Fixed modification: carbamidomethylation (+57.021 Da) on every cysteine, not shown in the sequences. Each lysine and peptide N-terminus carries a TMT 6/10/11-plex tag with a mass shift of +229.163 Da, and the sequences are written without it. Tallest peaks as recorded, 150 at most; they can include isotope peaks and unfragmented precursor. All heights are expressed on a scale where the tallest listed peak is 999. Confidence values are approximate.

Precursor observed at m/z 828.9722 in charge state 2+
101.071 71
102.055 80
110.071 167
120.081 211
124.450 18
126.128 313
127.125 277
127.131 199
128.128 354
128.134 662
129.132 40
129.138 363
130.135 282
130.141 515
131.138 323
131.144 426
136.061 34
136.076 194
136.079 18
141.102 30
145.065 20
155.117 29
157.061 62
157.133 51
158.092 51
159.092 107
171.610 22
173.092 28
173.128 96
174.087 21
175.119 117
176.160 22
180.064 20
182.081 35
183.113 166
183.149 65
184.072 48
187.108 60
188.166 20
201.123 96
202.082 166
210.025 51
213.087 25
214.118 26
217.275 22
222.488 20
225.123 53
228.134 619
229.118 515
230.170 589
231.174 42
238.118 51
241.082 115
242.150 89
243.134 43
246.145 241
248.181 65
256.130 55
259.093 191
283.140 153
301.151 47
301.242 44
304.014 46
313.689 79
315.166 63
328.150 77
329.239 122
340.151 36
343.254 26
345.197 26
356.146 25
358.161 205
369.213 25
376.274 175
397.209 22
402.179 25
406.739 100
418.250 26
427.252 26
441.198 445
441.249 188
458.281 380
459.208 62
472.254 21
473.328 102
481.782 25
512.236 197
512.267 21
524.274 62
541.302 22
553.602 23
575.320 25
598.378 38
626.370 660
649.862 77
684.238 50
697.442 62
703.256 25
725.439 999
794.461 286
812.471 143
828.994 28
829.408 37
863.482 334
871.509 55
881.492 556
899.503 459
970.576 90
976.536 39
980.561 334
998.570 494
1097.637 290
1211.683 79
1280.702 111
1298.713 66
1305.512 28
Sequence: VEPAVSSVVNSIQV [0.99]
Chemical formula: C70[13C]4H126N17[15N]O24; Precursor error: +0.1 ppm; Bond coverage: 11 of 13; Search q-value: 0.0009; Protein: Ribosome-binding protein 1 (RRBP1, Q9P2E9); Location: 149-162; Organism: Homo sapiens; Precursor neutral mass: 1655.930 Da; Order not shown by the fragments: P3-A4, Q13-V14
Peaks accounted for: 725.439 b(5) | 128.134 reporter ion | 626.370 b(4) | 228.134 y(2)-H2O | 230.170 intact tag | 881.492 b(7)-H2O | 130.141 reporter ion | 229.118 y(2)-NH3 | 998.570 b(8) | 899.503 b(7) | 131.144 reporter ion | 458.281 b(2) | 129.138 reporter ion | 128.128 reporter ion | 980.561 b(8)-H2O | 131.138 reporter ion | 126.128 reporter ion | 1097.637 b(9) | 794.461 b(6)-H2O | 130.135 reporter ion | 127.125 reporter ion | 246.145 y(2) | 127.131 reporter ion | 183.113 internal-SI-H2O | 202.082 internal-NS | 283.140 internal-VNS-H2O | 812.471 b(6) | 329.239 b(1) | 1280.702 b(11)-H2O | 201.123 internal-SI | 173.128 internal-SI-CO | 970.576 a(8) | 242.150 internal-IQ | 102.055 E immonium | 1211.683 b(10) | 101.071 Q immonium | 1298.713 b(11) | 315.166 internal-NSI | 697.442 a(5) | 187.108 internal-VS | 871.509 a(7) | 184.072 internal-NS-H2O | 301.151 internal-VNS | 301.242 a(1) | 231.174 intact tag isotope | 129.132 reporter ion | 598.378 a(4) | 214.118 internal-VN | 397.209 internal-EPAV | 174.087 internal-NS-CO

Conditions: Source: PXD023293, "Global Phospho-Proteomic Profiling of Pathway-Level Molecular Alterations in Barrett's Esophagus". Sample organism: Homo sapiens. Conditions of this sample: material: esophageal biopsy; multiplexed: Barrett's esophagus, paired adjacent normal and non-Barrett's control biopsies. The sample was digested using trypsin. Mass spectrometer: Q Exactive HF-X. Charge deconvolution was applied to those fragments whose charge was readable.